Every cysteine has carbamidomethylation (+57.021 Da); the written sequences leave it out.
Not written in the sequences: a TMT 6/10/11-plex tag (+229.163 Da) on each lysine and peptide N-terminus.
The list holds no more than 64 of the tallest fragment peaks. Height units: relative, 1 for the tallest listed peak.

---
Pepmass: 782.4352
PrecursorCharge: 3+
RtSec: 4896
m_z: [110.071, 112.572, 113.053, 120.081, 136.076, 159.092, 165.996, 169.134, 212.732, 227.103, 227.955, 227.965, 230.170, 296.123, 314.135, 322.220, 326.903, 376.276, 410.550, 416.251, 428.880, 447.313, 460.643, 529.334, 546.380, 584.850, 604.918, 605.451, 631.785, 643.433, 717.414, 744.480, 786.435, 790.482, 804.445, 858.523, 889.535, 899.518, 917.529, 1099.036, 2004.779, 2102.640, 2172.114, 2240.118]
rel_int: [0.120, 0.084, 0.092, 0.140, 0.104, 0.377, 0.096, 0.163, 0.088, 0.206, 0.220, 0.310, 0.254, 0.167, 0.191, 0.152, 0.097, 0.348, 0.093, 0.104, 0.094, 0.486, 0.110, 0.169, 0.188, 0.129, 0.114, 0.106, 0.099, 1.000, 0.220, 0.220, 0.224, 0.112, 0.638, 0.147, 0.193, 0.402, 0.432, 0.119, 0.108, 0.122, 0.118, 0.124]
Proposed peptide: WISTSIPESAWNTPVAK [99%]
Modified residues: only the fixed ones
Theoretical neutral mass: 2344.2833 Da
Mass error: +0.2 ppm
Bond coverage: 11 of 16
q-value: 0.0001
Precursor neutral mass: 2344.284 Da
Residues whose order the peaks leave open: S3-T4, P7-W11
Explained peaks: 376.276 (y1 +K), 447.313 (y2 +A), 546.380 (y3 +V), 643.433 (y4 +P), 322.220 (y4++), 744.480 (y5 +T), 858.523 (y6 +N), 416.251 (b1 +W), 529.334 (b2 +I), 717.414 (b4 +ST), 804.445 (b5 +S), 917.529 (b6 +I), 786.435 (b5-H2O), 899.518 (b6-H2O), 889.535 (a6), 227.103 (internal-PE), 296.123 (internal-PES-H2O), 314.135 (internal-PES), 159.092 (imm(W)), 230.170 (whole tag)

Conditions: Derived from Drosophila melanogaster. The sample: material: embryos; time: 18-24 h after egg laying; extract: anti-HA immunoprecipitation; mixed conditions: BRWD3-HA IP and Oregon-R control IP, 3 replicates each. Digestion: trypsin. Instrument used: Orbitrap Fusion. Fragmentation used: HCD.